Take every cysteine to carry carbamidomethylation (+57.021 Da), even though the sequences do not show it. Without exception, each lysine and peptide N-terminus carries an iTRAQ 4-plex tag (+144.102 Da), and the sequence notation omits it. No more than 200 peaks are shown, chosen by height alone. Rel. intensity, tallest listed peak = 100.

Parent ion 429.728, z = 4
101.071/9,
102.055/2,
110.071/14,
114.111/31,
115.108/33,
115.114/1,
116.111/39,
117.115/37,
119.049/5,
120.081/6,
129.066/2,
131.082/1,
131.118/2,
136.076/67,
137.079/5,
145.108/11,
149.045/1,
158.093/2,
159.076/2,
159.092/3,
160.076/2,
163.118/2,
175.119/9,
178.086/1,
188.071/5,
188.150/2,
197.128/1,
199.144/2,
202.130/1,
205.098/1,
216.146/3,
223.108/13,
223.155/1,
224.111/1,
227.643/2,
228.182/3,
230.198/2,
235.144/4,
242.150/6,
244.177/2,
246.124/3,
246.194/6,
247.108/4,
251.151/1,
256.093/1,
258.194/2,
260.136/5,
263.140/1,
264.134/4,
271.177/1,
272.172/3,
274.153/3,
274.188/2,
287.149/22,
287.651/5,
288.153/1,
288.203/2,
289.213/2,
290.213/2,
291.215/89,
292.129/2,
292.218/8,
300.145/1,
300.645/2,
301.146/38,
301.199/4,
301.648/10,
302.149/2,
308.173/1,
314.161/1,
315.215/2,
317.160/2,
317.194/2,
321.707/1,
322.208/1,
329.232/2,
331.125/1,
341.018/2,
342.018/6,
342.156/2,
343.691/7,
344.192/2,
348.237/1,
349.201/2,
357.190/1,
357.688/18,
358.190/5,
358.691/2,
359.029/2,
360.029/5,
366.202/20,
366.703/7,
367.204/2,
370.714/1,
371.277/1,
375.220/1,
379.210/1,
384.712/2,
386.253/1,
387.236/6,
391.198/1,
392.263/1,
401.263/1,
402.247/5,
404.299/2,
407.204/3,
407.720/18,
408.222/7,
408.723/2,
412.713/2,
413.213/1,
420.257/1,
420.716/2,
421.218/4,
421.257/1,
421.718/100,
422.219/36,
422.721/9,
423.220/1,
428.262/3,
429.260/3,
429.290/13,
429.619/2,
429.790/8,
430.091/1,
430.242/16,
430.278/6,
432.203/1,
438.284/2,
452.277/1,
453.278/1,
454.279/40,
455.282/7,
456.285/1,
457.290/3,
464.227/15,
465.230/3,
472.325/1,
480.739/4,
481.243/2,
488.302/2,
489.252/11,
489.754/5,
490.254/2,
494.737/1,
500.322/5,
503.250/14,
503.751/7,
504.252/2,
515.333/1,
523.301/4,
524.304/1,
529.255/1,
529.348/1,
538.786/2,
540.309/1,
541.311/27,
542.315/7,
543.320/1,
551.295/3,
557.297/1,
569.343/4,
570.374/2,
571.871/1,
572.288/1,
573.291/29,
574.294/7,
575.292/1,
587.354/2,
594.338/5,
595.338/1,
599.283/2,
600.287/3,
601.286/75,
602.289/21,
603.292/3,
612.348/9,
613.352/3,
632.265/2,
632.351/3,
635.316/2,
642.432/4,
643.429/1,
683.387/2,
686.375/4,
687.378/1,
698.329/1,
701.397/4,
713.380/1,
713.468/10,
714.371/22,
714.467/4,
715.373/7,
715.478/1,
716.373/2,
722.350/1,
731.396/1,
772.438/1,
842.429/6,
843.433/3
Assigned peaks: [(101.071, "immonium Q"), (110.071, "immonium H"), (114.111, "reporter"), (115.108, "reporter"), (115.114, "reporter"), (116.111, "reporter"), (117.115, "reporter"), (120.081, "immonium F"), (131.082, "int(AS-CO)"), (136.076, "immonium Y"), (137.079, "immonium Y isotope"), (145.108, "cleaved tag"), (159.076, "int(AS)"), (205.098, "int(FG)"), (223.155, "int(HI-CO)"), (227.643, "y2++"), (235.144, "int(YV-CO)"), (242.150, "int(IQ)"), (251.151, "int(HI)"), (260.136, "b1"), (263.140, "int(YV)"), (264.134, "int(QY-CO)"), (274.188, "y1-NH3"), (291.215, "y1"), (292.129, "int(QY)"), (292.218, "y1 isotope"), (301.146, "b4++"), (301.648, "b4++ isotope"), (302.149, "b4++ 2nd isotope"), (308.173, "int(GHI)"), (342.156, "int(FGH)"), (357.688, "b5++"), (358.190, "b5++ isotope"), (358.691, "b5++ 2nd isotope"), (379.210, "a2"), (391.198, "int(QYV)"), (407.204, "b2"), (412.713, "b6-H2O++"), (413.213, "b6-H2O++ isotope"), (421.718, "b6++"), (422.219, "b6++ isotope"), (422.721, "b6++ 2nd isotope"), (423.220, "b6++ 3rd isotope"), (454.279, "y2"), (455.282, "y2 isotope"), (456.285, "y2 2nd isotope"), (464.227, "b3"), (465.230, "b3 isotope"), (494.737, "b7-NH3++"), (503.250, "b7++"), (503.751, "b7++ isotope"), (504.252, "b7++ 2nd isotope"), (523.301, "y3-H2O"), (524.304, "y3-H2O isotope"), (541.311, "y3"), (542.315, "y3 isotope"), (543.320, "y3 2nd isotope"), (573.291, "a4"), (574.294, "a4 isotope"), (575.292, "a4 2nd isotope"), (594.338, "y4-H2O"), (595.338, "y4-H2O isotope"), (601.286, "b4"), (602.289, "b4 isotope"), (603.292, "b4 2nd isotope"), (612.348, "y4"), (613.352, "y4 isotope"), (686.375, "a5"), (687.378, "a5 isotope"), (714.371, "b5"), (715.373, "b5 isotope"), (716.373, "b5 2nd isotope"), (842.429, "b6"), (843.433, "b6 isotope")]
Candidates, best first:
1. DFGHIQYVASYK - confident
Elemental formula: C75[13C]6H118N18[15N]2O21 | Monoisotopic mass: 1714.8922 Da | Cleavages seen: 11 of 11 | Organism: Mus musculus

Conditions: The sample originates from Mus musculus. Enzyme: trypsin. Data were collected on Q Exactive.